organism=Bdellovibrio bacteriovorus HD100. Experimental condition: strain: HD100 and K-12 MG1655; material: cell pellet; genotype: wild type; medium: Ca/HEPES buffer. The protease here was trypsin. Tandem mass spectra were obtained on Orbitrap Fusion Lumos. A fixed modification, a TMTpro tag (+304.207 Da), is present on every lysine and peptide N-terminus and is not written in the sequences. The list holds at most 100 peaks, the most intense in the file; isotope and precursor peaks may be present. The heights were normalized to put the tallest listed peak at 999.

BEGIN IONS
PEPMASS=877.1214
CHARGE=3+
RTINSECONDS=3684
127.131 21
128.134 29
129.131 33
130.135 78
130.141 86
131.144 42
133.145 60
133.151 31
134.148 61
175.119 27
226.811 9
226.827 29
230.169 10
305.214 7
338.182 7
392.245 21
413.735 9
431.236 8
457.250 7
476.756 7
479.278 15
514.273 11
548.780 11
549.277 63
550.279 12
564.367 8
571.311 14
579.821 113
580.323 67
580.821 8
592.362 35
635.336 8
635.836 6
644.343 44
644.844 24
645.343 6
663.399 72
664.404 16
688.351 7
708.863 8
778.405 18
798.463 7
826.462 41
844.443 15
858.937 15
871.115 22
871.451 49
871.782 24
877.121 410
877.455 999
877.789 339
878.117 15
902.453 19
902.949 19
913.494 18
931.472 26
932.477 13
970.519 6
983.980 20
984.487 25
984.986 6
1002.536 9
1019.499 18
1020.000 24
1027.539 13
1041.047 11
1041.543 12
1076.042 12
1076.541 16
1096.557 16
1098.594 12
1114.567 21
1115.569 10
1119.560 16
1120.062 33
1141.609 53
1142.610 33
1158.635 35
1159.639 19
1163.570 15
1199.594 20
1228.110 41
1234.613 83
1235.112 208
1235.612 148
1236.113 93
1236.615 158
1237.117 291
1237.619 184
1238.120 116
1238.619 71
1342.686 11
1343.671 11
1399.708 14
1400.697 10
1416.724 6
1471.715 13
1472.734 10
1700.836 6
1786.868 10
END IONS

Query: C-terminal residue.
It is arginine (R).

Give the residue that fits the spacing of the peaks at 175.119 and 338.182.
A residue mass of 163.063, that of tyrosine (Y), matches the observed gap of 163.063.

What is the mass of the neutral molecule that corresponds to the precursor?
2628.342 Da, from (m/z − 1.00728) × 3.

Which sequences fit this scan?
SSLAYSGGSVEEPLSGVRPNYR, 0.99

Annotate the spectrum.
precursor³⁺+i at 877.455, precursor³⁺ at 877.121, precursor³⁺+2i at 877.789, y10²⁺ at 579.821, tag reporter at 130.141, tag reporter at 130.135, b4 at 663.399, y10²⁺+i at 580.323, y4 at 549.277, tag reporter at 134.148, tag reporter at 133.145, y10-NH3 at 1141.609, precursor-NH3³⁺ at 871.451, y11²⁺ at 644.343, tag reporter at 131.144, b5 at 826.462, b3 at 592.362, y10 at 1158.635, y10-NH3+i at 1142.610, y21²⁺+i at 1120.062, tag reporter at 129.131, tag reporter at 133.151, tag reporter at 128.134, y1 at 175.119, y8-NH3 at 931.472, y18²⁺+i at 984.487, precursor-NH3³⁺+i at 871.782, y11²⁺+i at 644.844, y19²⁺+i at 1020.000, precursor-H2O³⁺ at 871.115, tag reporter at 127.131, b9 at 1114.567, b1 at 392.245, y18²⁺ at 983.980, y17²⁺+i at 902.949, y17²⁺ at 902.453, y10+i at 1159.639, y19²⁺ at 1019.499, b6 at 913.494, y20²⁺+i at 1076.541, b4+i at 664.404, y21²⁺ at 1119.560, b9-H2O at 1096.557, y16²⁺ at 858.937, b2 at 479.278, y7-NH3 at 844.443, precursor³⁺+3i at 878.117, y10-NH3²⁺ at 571.311, b12 at 1471.715, y8-NH3+i at 932.477, b8 at 1027.539, b18²⁺+i at 1041.543, y4+i at 550.279, y20²⁺ at 1076.042, b18²⁺ at 1041.047, b11 at 1342.686, y17-NH3 at 1786.868, b9+i at 1115.569, y12²⁺ at 708.863, y7²⁺ at 431.236, y11-H2O²⁺ at 635.336, y10²⁺+2i at 580.821, a3 at 564.367, tag ion at 305.214, a5 at 798.463, y5-NH3 at 688.351, y2 at 338.182, y18²⁺+2i at 984.986, y11²⁺+2i at 645.343, y11-H2O²⁺+i at 635.836, b7 at 970.519, y12 at 1416.724

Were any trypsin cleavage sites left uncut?
Zero.